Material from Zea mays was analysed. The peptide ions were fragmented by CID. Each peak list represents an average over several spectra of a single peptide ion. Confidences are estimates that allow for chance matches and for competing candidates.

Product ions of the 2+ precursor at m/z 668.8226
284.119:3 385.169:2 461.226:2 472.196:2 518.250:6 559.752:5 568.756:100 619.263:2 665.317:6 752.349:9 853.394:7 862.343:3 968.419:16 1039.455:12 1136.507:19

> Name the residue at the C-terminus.
K = lysine.

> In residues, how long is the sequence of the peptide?
13 amino acid residues.

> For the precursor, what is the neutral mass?
1335.631 Da, i.e. (m/z − 1.00728) × 2.

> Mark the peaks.
461.226 y4, 518.250 y5 +G, 665.317 y6 +F, 752.349 y7 +S, 853.394 y8 +T, 968.419 y9 +D, 1039.455 y10 +A, 1136.507 y11 +P, 568.756 y11(2+), 559.752 y11-18(2+), 284.119 internal-PAD, 385.169 internal-PADT, 472.196 internal-PADTS, 619.263 internal-PADTSF

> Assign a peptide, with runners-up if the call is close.
SIPADTSFGGEQK
Confidence: confident, 99%

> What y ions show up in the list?
y4, y5, y6, y7, y8, y9, y10 and y11.